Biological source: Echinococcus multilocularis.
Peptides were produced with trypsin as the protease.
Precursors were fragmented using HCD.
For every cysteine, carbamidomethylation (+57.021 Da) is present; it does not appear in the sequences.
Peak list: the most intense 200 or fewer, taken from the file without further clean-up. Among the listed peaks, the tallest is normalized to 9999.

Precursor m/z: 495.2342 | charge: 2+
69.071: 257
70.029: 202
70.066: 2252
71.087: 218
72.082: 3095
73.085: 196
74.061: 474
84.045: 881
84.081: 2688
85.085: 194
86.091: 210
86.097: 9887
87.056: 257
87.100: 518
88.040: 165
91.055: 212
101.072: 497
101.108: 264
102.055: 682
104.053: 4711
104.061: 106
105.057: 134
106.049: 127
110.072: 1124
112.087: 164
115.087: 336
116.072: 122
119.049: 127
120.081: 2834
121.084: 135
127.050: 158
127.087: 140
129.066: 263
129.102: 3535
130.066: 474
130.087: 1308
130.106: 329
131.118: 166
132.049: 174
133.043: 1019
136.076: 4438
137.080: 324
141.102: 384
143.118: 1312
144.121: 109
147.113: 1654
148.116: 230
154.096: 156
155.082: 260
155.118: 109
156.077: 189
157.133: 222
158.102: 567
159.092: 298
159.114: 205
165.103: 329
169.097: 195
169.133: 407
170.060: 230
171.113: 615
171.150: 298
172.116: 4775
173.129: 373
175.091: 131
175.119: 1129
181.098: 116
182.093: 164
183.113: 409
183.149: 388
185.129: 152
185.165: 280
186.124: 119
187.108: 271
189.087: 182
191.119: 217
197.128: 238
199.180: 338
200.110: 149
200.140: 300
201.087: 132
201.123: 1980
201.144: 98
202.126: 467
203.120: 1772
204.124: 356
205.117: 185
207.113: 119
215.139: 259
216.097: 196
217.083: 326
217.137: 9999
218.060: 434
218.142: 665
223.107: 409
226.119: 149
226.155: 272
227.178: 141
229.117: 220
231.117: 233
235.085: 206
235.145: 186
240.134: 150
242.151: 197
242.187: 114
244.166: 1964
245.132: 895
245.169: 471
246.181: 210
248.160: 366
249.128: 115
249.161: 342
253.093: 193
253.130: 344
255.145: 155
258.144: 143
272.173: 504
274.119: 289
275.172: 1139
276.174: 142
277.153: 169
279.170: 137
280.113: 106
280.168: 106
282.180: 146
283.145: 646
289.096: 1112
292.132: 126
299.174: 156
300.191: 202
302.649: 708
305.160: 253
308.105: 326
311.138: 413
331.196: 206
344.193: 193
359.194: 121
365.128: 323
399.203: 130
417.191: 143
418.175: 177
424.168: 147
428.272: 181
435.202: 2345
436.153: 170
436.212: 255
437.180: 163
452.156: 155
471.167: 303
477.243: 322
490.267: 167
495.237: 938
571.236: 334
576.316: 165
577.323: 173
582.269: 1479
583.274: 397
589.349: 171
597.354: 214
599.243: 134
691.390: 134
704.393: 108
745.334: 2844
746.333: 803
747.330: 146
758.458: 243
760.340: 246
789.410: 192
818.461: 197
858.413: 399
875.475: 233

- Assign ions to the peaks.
  147.113 y1 +K
275.172 y3 +GA
435.202 y4 +C
582.269 y5 +F
745.334 y6 +Y
858.413 y7 +I
245.132 b2 +MI
129.102 y1-H2O
130.087 y1-NH3
200.140 y2-H2O
201.123 y2-NH3
258.144 y3-NH3
417.191 y4-H2O
418.175 y4-NH3
217.137 a2
495.237 precursor^2
101.072 internal GA-CO
129.066 internal GA
218.060 internal CG
249.161 internal IY-CO
277.153 internal IY
280.113 internal FC-CO
283.145 internal YF-CO
289.096 internal CGA
308.105 internal FC
311.138 internal YF
365.128 internal FCG
471.167 internal YFC
84.081 imm K-NH3
86.097 imm L/I
101.108 imm K
104.053 imm M
120.081 imm F
133.043 imm C(cam)
136.076 imm Y
85.085 imm K-NH3 13C
87.100 imm L/I 13C
105.057 imm M 13C
121.084 imm F 13C
130.106 y1-H2O 13C
137.080 imm Y 13C
148.116 y1 13C
201.144 y2-H2O 13C
202.126 y2-NH3 13C
218.142 a2 13C
276.174 y3 13C
583.274 y5 13C
746.333 y6 13C
747.330 y6 13C2

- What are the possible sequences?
  #1 MIYFCGAK, 0.99